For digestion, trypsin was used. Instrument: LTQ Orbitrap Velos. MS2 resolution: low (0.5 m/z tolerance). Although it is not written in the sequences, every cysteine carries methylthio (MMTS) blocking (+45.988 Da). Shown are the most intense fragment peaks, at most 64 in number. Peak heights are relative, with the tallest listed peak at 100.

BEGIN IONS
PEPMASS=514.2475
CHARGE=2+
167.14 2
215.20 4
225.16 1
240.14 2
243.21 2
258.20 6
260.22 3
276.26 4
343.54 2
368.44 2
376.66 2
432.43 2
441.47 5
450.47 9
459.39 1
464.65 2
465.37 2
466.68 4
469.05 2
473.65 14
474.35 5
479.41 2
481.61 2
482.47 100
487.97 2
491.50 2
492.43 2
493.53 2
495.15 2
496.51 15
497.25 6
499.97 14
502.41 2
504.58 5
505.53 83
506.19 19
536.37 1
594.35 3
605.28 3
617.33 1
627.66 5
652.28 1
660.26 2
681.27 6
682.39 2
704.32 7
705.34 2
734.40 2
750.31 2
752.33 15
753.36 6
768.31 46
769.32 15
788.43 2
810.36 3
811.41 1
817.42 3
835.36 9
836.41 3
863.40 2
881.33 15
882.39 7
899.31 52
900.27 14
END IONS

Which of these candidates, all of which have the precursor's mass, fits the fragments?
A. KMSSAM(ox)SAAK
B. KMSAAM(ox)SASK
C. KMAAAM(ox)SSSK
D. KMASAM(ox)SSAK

The answer is A. Matched b and y ion counts: 12 for A, 7 for B, 7 for C and 7 for D.

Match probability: 99%
Interpreted peaks: 594.35 (y6), 681.27 (y7), 768.31 (y8), 899.31 (y9), 450.47 (y9++), 260.22 (b2), 652.28 (b6), 810.36 (b8), 881.33 (b9), 505.53 (prec-H2O++), 682.39 (y7 isotope), 769.32 (y8 isotope), 811.41 (b8 isotope), 900.27 (y9 isotope)